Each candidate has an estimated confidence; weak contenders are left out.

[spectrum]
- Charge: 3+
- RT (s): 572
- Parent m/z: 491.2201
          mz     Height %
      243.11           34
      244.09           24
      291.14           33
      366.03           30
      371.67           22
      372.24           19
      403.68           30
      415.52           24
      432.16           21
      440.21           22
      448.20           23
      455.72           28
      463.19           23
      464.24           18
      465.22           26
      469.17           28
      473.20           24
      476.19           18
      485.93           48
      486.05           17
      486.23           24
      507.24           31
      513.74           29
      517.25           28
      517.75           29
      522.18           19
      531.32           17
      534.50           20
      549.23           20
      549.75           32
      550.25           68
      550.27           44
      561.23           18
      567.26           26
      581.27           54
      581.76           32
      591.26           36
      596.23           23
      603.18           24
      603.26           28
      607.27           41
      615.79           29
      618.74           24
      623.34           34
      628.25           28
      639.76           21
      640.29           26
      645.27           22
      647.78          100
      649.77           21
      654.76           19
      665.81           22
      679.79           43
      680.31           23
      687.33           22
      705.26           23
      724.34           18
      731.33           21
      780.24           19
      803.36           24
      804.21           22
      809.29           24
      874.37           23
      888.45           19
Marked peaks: 550.27 y4, 687.33 y5, 549.23 y9 2+, 679.79 y11 2+, 517.25 y9-CH4SO 2+, 647.78 y11-CH4SO 2+, 517.75 y9-CH4SO 2+ isotope
Possible identities: {"INM[Oxidation]SHADHDLM[Oxidation]R": 0.90}
Molecular formula: C58H94N20O21S2 | Calculated monoisotopic mass: 1470.6344 Da | Precursor mass error: +2.8 ppm | Cleavages seen: 4 of 11 | Source protein: Pyruvate kinase (pyk, Q57BD3) | Neutral mass: 1470.638 Da

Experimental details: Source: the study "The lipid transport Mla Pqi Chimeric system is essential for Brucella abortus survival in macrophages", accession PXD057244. Organism: Brucella abortus. Recorded for this sample: material: cell lysate; extract: Strep-tag affinity pull-down of MpcA (MagStrep XT beads). Digestion of the proteins employed trypsin. The data come from timsTOF Pro.